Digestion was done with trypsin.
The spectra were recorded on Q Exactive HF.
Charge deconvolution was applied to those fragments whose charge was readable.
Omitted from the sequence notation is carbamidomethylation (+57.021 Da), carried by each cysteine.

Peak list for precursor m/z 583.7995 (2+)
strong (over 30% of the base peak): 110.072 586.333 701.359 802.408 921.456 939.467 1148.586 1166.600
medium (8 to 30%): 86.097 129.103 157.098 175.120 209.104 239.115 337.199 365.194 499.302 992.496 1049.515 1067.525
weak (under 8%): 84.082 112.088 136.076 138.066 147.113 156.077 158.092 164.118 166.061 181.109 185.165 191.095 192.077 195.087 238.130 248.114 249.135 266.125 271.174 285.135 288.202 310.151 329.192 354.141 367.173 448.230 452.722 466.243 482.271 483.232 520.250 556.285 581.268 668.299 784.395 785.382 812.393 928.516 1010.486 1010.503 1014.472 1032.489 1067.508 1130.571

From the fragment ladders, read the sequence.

The precursor at m/z 583.7995 with charge 2+ has a neutral mass of 1165.584 Da.

Here is the y series, read from the C-terminus and starting from water plus a proton (19.018):
y1 175.120: +156.102 = R
y2 288.202: +113.082 = L/I
y4 499.302: +211.100 = a gap (could be N + P, in either order)
y5 586.333: +87.031 = S
y6 701.359: +115.026 = D
y7 802.408: +101.049 = T
y8 939.467: +137.059 = H
y9 1010.503: +71.036 = A
y10 1067.525: +57.022 = G
How far from the last y ion to MH+? 99.07 = V

b series, read from the N-terminus, beginning at a proton (1.007):
b? 157.098: +156.091 = a gap (could be R, or G + V, in either order)
b? 365.194: +208.096 = a gap (could be A + H, in either order)
b? 466.243: +101.049 = T
b? 581.268: +115.025 = D
b? 668.299: +87.031 = S

The steps fix VGAHTDS<211.100>LR, where a mass stands for residues that they leave open. Read L as L or I.

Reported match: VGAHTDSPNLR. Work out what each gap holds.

PN accounts for the 211.100 gap (calc. 211.096).
Total: 1165.584 Da calculated, 1165.584 Da from the precursor.

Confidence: 0.99
Explained peaks: 86.10 (imm. L/I); 110.07 (imm. H); 112.09 (imm. R-NH3); 129.10 (a2); 157.10 (b2); 158.09 (y1-NH3); 175.12 (y1); 181.11 (AH-CO internal); 209.10 (AH internal); 239.12 (HT internal); 266.13 (GAH internal); 271.17 (y2-NH3); 288.20 (y2); 310.15 (AHT internal); 337.20 (a4); 354.14 (HTD internal); 365.19 (b4); 367.17 (GAHT internal); 448.23 (b5-H2O); 466.24 (b5); 482.27 (y4-NH3); 499.30 (y4); 581.27 (b6); 586.33 (y5); 668.30 (b7); 701.36 (y6); 784.40 (y7-H2O); 785.38 (y7-NH3); 802.41 (y7); 921.46 (y8-H2O); 939.47 (y8); 1010.50 (y9); 1049.52 (y10-H2O); 1067.53 (y10); 1166.60 (precursor)